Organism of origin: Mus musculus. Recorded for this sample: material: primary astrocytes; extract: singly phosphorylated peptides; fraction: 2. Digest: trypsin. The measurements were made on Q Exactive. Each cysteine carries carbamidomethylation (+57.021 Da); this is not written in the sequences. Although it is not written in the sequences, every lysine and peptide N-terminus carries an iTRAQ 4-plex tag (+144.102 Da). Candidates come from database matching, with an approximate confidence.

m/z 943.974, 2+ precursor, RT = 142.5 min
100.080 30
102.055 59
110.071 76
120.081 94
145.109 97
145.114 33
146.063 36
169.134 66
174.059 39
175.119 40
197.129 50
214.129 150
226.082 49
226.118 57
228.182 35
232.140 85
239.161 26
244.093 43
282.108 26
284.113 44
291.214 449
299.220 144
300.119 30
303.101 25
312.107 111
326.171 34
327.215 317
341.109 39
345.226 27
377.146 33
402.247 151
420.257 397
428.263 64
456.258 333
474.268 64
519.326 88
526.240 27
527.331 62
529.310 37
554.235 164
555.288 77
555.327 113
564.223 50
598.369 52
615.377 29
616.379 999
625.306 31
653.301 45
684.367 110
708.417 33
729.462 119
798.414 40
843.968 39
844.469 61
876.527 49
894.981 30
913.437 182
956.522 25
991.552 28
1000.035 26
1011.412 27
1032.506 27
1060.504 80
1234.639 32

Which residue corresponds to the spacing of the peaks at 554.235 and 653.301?
They sit 99.066 apart, and that matches valine (V) (residue mass 99.068).

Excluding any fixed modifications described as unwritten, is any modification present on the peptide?
Yes. The peptide carries the following: phosphorylation on S1.

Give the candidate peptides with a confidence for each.
S[Phospho]IEVENDFLPVEK, 99%

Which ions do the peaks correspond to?
291.214 y1 +K; 420.257 y2 +E; 519.326 y3 +V; 616.379 y4 +P; 729.462 y5 +L; 876.527 y6 +F; 991.552 y7 +D; 1234.639 y9 +EN; 312.107 b1 +S[Phospho]; 554.235 b3 +IE; 653.301 b4 +V; 1011.412 b7 +END; 402.247 y2-H2O; 598.369 y4-H2O; 327.215 b2-H3PO4; 456.258 b3-H3PO4; 555.327 b4-H3PO4; 684.367 b5-H3PO4; 798.414 b6-H3PO4; 913.437 b7-H3PO4; 1060.504 b8-H3PO4; 284.113 a1; 526.240 a3; 625.306 a4; 894.981 p-H3PO4^2; 169.134 internal PV-CO; 197.129 internal PV; 226.082 internal EN-H2O; 244.093 internal EN; 326.171 internal PVE; 377.146 internal NDF; 102.055 immonium E; 120.081 immonium F; 145.109 whole tag

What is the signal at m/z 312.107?
m/z 312.107, ion b1, the first residue (S), charge 1+.

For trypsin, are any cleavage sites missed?
None.